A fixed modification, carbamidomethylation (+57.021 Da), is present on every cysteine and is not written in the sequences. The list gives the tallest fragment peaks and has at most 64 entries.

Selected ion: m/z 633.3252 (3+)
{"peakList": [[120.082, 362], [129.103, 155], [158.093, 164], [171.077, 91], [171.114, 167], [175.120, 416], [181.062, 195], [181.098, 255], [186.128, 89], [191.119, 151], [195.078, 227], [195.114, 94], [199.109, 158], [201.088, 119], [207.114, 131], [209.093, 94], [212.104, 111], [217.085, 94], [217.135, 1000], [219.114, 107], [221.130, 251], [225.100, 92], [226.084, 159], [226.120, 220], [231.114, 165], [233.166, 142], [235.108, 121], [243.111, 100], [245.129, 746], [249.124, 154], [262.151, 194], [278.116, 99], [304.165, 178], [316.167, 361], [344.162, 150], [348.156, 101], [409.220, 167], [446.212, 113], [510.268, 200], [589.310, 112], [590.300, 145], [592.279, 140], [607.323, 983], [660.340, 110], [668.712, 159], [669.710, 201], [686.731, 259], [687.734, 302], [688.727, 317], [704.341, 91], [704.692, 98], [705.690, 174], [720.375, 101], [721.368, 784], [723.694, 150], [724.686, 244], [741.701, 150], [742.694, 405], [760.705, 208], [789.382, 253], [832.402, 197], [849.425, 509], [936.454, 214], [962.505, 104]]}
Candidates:
1. TDKPFAEFLQNPTFSR (99%)
Elemental formula: C87H128N22O26 | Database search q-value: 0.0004 | Protein match: Oligomycin sensitivity conferral protein (MGAL_10B052237, A0A8B6F8A8) | Residues: 66-81 | Organism: Mytilus galloprovincialis | Residues whose order the peaks leave open: T1-D2, K3-A6
Marked peaks:
| m/z | ion |
|---|---|
| 120.08 | immonium F |
| 158.09 | y1-17 |
| 171.11 | int. PT-28 |
| 175.12 | y1 |
| 181.10 | int. PT-18 |
| 191.12 | int. FA-28 |
| 199.11 | int. PT |
| 201.09 | int. AE |
| 207.11 | int. FS-28 |
| 212.10 | int. NP |
| 217.09 | b2 |
| 219.11 | int. FA |
| 221.13 | int. TF-28 |
| 231.11 | int. TF-18 |
| 235.11 | int. FS |
| 243.11 | int. QN |
| 245.13 | y2-17 |
| 249.12 | int. TF |
| 262.15 | y2 |
| 304.17 | y5^2+ |
| 316.17 | int. PFA |
| 348.16 | int. FAE |
| 409.22 | y3 |
| 510.27 | y4 |
| 589.31 | y5-18 |
| 590.30 | y5-17 |
| 592.28 | int. PFAEF |
| 607.32 | y5 |
| 660.34 | b6 |
| 704.34 | y6-17 |
| 721.37 | y6 |
| 789.38 | b7 |
| 832.40 | y7-17 |
| 849.43 | y7 |
| 936.45 | b8 |
| 962.51 | y8 |

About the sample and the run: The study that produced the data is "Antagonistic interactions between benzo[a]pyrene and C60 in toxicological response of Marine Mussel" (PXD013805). The sample material stems from Mytilus galloprovincialis. Recorded for this sample: material: digestive gland. Peptides were produced with trypsin as the protease. Which instrument? LTQ Orbitrap Velos.